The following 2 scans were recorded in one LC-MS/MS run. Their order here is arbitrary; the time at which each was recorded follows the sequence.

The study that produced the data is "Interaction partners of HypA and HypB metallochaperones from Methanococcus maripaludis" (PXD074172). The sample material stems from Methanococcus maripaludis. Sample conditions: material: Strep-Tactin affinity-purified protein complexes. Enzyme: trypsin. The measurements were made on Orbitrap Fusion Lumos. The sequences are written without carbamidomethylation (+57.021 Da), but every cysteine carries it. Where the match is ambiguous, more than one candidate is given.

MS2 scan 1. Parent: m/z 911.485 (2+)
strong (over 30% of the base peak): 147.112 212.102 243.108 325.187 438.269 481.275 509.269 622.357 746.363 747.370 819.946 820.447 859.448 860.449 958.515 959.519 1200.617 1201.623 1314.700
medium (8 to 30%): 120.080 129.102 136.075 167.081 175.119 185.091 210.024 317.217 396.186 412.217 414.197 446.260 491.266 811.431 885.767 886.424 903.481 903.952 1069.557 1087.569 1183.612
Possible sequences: {"PSPNLINQVIGQDEAVK": 0.99}
Ion assignments: 129.102 = y1-H2O, 147.112 = y1, 167.081 = b2-H2O, 185.091 = b2, 317.217 = y3, 325.187 = internal-PNL, 396.186 = b4, 412.217 = internal-SPNL, 414.197 = internal-IGQD, 438.269 = internal-PNLI, 446.260 = y4, 481.275 = a5, 509.269 = b5, 622.357 = b6, 746.363 = y7, 859.448 = y8, 958.515 = y9, 1069.557 = y10-NH3, 1200.617 = y11
Eluted at 62.0 min

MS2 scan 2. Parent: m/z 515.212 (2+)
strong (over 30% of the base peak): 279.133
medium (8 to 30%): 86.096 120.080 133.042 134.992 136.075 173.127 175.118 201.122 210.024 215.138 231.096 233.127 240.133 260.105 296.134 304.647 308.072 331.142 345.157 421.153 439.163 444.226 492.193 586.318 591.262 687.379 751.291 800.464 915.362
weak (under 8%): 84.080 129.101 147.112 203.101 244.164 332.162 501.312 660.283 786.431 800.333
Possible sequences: {"VCALM(ox)CPY": 0.99}
Ion assignments: 86.096 = imm(L/I), 133.042 = imm(C(cam)), 136.075 = imm(Y), 260.105 = b2, 279.133 = y2, 308.072 = internal-M(ox)C, 331.142 = b3, 332.162 = internal-ALM(ox), 345.157 = internal-CAL, 421.153 = y3-H2O, 439.163 = y3, 444.226 = b4, 492.193 = internal-CALM(ox), 591.262 = b5, 751.291 = b6
Eluted at 41.1 min